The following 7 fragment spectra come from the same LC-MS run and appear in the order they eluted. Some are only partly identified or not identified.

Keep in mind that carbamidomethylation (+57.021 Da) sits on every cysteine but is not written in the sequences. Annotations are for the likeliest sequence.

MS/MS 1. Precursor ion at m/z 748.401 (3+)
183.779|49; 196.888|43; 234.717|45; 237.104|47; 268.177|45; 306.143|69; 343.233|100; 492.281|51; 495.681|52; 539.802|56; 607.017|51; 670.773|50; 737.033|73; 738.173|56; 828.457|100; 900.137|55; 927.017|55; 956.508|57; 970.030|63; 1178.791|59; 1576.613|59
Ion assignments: y3 +PVK 343.233, y8 828.457, y9 +Q 956.508, b3 +AAY 306.143
Suggested sequence: AAYAKQKAAQQQQQQGTAPVK - toss-up, 60%

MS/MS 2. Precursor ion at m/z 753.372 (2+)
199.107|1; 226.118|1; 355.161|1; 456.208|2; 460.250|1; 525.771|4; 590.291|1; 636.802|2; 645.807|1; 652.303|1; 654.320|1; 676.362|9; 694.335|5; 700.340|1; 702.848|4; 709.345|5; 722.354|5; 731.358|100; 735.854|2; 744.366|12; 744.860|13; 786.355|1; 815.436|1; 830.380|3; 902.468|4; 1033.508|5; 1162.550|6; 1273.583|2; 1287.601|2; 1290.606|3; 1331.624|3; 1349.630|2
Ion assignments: y6 676.362, y8++ +SR 460.250, y9++ +M 525.771, y10++ +E 590.291, y11++ +Q 654.320, y12++ +P 702.848, b2 +TP 199.107, b4 +QE 456.208, b7 +MSR 830.380, b12 1331.624, y7-NH3 815.436, y8-NH3 902.468, y9-NH3 1033.508, y10-NH3 1162.550, y11-NH3 1290.606, y11-NH3++ 645.807, y12-NH3++ 694.335, p-H2O++ 744.366, p-NH3++ 744.860, PQE internal 355.161
Suggested sequence: TPQEMSRPTTTTR - near certain, 99%
PTMs: none
Order not shown by the fragments: S6-R7, P8-T12

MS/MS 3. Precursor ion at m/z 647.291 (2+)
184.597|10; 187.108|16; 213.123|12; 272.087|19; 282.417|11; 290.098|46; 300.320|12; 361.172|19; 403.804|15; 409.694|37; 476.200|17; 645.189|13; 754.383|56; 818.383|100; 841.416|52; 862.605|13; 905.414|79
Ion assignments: y6++ 361.172, y7 +P 818.383, y7++ 409.694, y8 +S 905.414, b3 +SSD 290.098, b5 +VS 476.200, y7-CH4SO 754.383, y8-CH4SO 841.416, b3-H2O 272.087, VS internal 187.108
Suggested sequence: SSDVSPEAM(+15.99)QAR - very likely, 90%
PTMs: oxidation on M9
Order not shown by the fragments: S1-D3, E7-R12

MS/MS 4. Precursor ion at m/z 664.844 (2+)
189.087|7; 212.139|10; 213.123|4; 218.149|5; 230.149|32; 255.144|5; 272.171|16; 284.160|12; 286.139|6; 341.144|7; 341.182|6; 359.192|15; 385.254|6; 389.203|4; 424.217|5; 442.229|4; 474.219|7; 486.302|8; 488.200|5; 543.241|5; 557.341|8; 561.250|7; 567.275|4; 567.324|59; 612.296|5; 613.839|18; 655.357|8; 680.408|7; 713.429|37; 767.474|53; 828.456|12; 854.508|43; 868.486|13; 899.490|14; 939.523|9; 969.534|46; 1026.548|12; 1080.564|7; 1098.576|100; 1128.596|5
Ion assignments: y6 713.429, y7 +D 828.456, y8 +A 899.490, y11 +SAA 1128.596, b4-H2O 341.144
Suggested sequence: EASAAADPLLTNR - very likely, 90%
PTMs: none
Order not shown by the fragments: E1-A2, S3-A5, P8-R13

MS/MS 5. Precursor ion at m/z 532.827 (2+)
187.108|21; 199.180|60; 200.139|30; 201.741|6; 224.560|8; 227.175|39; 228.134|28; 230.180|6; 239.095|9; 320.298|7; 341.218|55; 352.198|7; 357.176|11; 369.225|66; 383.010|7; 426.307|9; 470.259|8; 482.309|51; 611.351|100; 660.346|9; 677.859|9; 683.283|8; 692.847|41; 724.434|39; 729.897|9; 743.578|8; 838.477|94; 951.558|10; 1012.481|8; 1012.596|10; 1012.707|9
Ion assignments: y3 +PPR 369.225, y4 +I 482.309, y5 +E 611.351, y6 +I 724.434, y7 +N 838.477, y8 +L 951.558, b2 +LL 227.175, b3 +N 341.218, y3-NH3 352.198, a2 199.180, LN-CO internal 200.139, LN internal 228.134, NIE internal 357.176, LNIE internal 470.259
Suggested sequence: LLNIEIPPR - near certain, 99%
PTMs: none
Order not shown by the fragments: P7-R9

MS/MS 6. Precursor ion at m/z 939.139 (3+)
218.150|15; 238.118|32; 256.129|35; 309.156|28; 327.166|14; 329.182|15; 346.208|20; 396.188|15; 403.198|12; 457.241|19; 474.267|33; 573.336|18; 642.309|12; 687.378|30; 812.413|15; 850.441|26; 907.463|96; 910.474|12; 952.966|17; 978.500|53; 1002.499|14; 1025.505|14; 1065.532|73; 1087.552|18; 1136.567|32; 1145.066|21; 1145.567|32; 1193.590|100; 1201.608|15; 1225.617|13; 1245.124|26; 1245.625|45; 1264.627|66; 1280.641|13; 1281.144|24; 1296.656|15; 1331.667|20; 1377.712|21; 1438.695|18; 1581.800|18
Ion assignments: y2 +AK 218.150, y3 +Q 346.208, y4 +Q 474.267, y5 +V 573.336, y6 +N 687.378, y7 +Y 850.441, y8 +G 907.463, y9 +A 978.500, y10 +S 1065.532, y11 +A 1136.567, y12 +G 1193.590, y13 +A 1264.627, y14 +L 1377.712, y16 +GF 1581.800, y19++ +GHE 952.966, y20++ +V 1002.499, y22++ +AV 1087.552, y23++ +D 1145.066, y24++ +L 1201.608, y25++ +S 1245.124, y26++ +A 1280.641, b3 +GPT 256.129, b4 +A 327.166, b7 +SLD 642.309, b9 +AV 812.413, b15 1438.695, y3-NH3 329.182, y4-NH3 457.241, b3-H2O 238.118, b4-H2O 309.156, b5-H2O 396.188, y23++ 13C 1145.567, y25++ 13C 1245.625, y26++ 13C 1281.144
Suggested sequence: GPTASLDAVVGHEGFLAGASAGYNVQQAK - near certain, 99%
PTMs: none
Order not shown by the fragments: G1-T3, A8-V9, G11-E13, G14-F15, A28-K29

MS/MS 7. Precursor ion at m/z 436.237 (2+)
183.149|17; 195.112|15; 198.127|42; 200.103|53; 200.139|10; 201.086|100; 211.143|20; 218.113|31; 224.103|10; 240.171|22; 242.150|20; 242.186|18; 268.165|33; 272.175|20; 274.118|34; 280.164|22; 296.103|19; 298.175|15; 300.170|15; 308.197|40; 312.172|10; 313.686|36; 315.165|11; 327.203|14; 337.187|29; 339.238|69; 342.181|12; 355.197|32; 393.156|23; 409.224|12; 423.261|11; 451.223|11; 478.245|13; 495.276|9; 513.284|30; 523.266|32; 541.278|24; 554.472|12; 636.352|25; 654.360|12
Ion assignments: y2 +QA 218.113, b3 +GPL 268.165, b4 +S 355.197, b5 +W 541.278, b6 +L 654.360, y2-H2O 200.103, y2-NH3 201.086, b4-H2O 337.187, b5-H2O 523.266, b6-H2O 636.352, a3 240.171, a4 327.203, a5 513.284, PLS-H2O internal 280.164, PLS internal 298.175
Suggested sequence: GPLSWLQA - very likely, 95%
PTMs: none
Order not shown by the fragments: G1-L3, Q7-A8

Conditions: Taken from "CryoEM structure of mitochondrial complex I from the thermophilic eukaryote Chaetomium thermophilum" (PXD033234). Taxonomy: Thermochaetoides thermophila. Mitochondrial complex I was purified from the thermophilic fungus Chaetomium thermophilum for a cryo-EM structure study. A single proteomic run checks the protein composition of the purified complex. Recorded for this sample: material: purified mitochondrial complex I. Protease: trypsin. Instrument: Orbitrap Fusion Lumos (fragmentation by HCD).